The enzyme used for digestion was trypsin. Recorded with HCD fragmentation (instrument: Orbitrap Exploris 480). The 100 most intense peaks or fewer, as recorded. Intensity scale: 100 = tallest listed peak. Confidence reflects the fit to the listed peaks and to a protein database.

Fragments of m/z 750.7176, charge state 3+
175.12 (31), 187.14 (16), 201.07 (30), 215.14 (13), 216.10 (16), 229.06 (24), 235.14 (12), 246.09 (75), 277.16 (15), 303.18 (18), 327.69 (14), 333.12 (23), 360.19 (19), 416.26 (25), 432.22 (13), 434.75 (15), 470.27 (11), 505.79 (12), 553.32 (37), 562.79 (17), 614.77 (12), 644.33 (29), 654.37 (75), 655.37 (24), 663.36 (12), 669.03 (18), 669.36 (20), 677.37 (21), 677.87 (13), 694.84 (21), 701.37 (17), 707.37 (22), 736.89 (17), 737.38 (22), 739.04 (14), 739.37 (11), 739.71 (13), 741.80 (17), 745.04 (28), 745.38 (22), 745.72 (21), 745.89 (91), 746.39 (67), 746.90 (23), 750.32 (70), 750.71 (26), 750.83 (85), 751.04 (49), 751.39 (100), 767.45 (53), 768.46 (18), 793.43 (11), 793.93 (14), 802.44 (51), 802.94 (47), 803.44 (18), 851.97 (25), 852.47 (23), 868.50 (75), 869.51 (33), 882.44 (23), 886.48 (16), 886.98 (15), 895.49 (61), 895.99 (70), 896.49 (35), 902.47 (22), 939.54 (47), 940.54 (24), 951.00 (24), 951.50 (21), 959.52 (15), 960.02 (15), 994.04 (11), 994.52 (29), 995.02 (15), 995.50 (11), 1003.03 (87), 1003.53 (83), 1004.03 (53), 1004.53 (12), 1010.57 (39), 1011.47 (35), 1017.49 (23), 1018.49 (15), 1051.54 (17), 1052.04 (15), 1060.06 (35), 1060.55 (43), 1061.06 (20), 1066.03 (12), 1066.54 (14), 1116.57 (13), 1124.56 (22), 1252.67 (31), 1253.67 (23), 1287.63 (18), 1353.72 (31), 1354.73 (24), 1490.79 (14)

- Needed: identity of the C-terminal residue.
  R (arginine).

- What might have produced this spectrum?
  MNSQSVIHTGGQAATLTHLQR, very strong

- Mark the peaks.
  175.12 → y1+
303.18 → y2+
416.26 → y3+
553.32 → y4+
277.16 → y4++
654.37 → y5+
327.69 → y5++
767.45 → y6+
868.50 → y7+
434.75 → y7++
939.54 → y8+
470.27 → y8++
1010.57 → y9+
505.79 → y9++
1252.67 → y12+
1353.72 → y13+
677.37 → y13++
1490.79 → y14+
745.89 → y14++
802.44 → y15++
851.97 → y16++
895.49 → y17++
959.52 → y18++
1003.03 → y19++
669.03 → y19+++
1060.06 → y20++
246.09 → b2+
333.12 → b3+
736.89 → y14-H2O++
737.38 → y14-NH3++
793.43 → y15-H2O++
793.93 → y15-NH3++
886.48 → y17-H2O++
951.00 → y18-NH3++
994.04 → y19-H2O++
994.52 → y19-NH3++
1051.54 → y20-NH3++
229.06 → b2-NH3+
745.04 → prec-NH3+++
187.14 → int. TL-CO
215.14 → int. TL
216.10 → int. SQ
655.37 → y5+ isotope
669.36 → y19+++ isotope
677.87 → y13++ isotope
745.38 → prec-NH3+++ isotope
745.72 → prec-NH3+++ 2nd isotope
746.39 → y14++ isotope
746.90 → y14++ 2nd isotope
768.46 → y6+ isotope
802.94 → y15++ isotope
803.44 → y15++ 2nd isotope
852.47 → y16++ isotope
869.51 → y7+ isotope
886.98 → y17-H2O++ isotope
895.99 → y17++ isotope
896.49 → y17++ 2nd isotope
940.54 → y8+ isotope
951.50 → y18-NH3++ isotope
960.02 → y18++ isotope
995.02 → y19-NH3++ isotope
1003.53 → y19++ isotope
1004.03 → y19++ 2nd isotope
1004.53 → y19++ 3rd isotope
1052.04 → y20-NH3++ isotope
1060.55 → y20++ isotope
1061.06 → y20++ 2nd isotope
1253.67 → y12+ isotope
1354.73 → y13+ isotope